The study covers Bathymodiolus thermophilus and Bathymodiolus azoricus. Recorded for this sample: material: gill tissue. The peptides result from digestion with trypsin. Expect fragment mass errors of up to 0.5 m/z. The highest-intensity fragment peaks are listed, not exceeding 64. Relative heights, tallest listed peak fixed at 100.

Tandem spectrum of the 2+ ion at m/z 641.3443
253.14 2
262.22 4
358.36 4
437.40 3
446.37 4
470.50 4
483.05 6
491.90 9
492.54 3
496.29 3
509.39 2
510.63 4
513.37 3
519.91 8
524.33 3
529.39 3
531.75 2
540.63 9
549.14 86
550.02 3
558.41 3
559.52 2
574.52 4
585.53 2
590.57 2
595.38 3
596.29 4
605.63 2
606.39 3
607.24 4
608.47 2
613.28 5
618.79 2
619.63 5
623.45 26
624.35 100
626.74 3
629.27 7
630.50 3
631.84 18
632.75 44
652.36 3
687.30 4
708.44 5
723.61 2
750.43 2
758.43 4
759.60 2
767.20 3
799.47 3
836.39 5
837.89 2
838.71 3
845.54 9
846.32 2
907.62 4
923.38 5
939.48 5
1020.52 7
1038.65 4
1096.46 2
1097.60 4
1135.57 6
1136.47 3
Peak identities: 262.22 -> y2, 446.37 -> y4, 491.90 -> y9^2, 496.29 -> a5, 524.33 -> b5, 540.63 -> y10-18^2 or y10-17^2, 549.14 -> y10^2, 595.38 -> b6, 632.75 -> p-18^2, 708.44 -> b7, 758.43 -> y7, 759.60 -> y7 M+1, 836.39 -> b8, 845.54 -> y8, 1020.52 -> b10, 1097.60 -> y10, 1135.57 -> b11, 1136.47 -> b11 M+1
Best hit: ALDHSAIQAIDK - firm
Formula: C55H92N16O19 | Bond coverage: 9 of 11 | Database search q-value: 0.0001 | Neutral mass: 1280.674 Da | Residues the ladder does not order: A1-L2, A9-I10